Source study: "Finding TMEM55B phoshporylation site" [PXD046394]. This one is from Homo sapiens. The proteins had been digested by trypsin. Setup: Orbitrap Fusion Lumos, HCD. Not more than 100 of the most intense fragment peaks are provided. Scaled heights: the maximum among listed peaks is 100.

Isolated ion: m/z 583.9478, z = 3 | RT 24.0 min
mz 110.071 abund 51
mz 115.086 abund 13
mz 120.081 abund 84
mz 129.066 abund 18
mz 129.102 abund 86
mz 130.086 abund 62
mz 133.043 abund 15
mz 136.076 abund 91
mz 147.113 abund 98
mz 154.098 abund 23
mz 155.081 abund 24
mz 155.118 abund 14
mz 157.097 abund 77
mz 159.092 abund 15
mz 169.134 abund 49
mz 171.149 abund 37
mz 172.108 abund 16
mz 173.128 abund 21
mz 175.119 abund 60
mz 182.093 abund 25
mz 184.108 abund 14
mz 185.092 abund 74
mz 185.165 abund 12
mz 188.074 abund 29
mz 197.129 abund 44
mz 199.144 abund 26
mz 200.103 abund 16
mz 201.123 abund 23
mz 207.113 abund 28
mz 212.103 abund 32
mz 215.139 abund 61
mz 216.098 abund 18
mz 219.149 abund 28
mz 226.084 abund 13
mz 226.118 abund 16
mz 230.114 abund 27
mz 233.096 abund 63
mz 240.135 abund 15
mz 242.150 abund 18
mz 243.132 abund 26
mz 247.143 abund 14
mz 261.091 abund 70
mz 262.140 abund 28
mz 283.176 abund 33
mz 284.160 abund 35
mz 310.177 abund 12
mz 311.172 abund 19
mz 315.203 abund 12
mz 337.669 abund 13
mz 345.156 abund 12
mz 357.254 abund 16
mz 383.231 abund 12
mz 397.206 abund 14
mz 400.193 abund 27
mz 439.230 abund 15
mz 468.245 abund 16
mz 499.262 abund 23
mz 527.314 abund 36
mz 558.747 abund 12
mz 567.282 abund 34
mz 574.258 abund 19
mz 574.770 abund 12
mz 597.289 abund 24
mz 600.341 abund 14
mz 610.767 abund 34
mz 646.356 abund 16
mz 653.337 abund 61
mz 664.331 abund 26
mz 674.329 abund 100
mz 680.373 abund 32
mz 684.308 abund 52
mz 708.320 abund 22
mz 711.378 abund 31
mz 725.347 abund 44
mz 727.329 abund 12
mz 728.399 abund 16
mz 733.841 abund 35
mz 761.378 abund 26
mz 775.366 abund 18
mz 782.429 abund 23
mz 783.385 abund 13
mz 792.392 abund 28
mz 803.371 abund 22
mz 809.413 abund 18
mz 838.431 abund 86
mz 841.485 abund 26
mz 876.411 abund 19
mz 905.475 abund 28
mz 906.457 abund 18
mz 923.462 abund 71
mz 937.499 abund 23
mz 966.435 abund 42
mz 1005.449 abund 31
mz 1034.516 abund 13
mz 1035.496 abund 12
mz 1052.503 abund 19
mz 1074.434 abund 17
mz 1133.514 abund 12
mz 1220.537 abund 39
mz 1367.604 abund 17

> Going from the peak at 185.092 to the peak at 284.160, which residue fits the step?
Difference 99.068, in line with valine (V) (residue mass 99.068).

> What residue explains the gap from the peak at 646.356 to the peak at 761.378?
A difference of 115.022 is observed; it matches aspartate (D), residue mass 115.027.

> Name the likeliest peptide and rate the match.
SPVVFSQEDDREVDK
Confidence: 0.99
Not ruled out: -

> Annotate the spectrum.
* 147.113 = y_1 +K
* 262.140 = y_2 +D
* 646.356 = y_5 +REV
* 761.378 = y_6 +D
* 876.411 = y_7 +D
* 1005.449 = y_8 +E
* 1133.514 = y_9 +Q
* 1220.537 = y_10 +S
* 610.767 = y_10²⁺
* 1367.604 = y_11 +F
* 684.308 = y_11²⁺
* 733.841 = y_12²⁺ +V
* 783.385 = y_13²⁺ +V
* 185.092 = b_2 +SP
* 284.160 = b_3 +V
* 383.231 = b_4 +V
* 129.102 = y_1-H2O
* 130.086 = y_1-NH3
* 558.747 = y_9-NH3²⁺
* 157.097 = a_2
* 120.081 = imm F

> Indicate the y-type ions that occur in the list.
y1, y2, y5, y6, y7, y8, y9, y10, y11, y12 and y13.

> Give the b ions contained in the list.
b2, b3 and b4.

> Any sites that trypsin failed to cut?
The enzyme failed to cut after R11, giving a count of 1.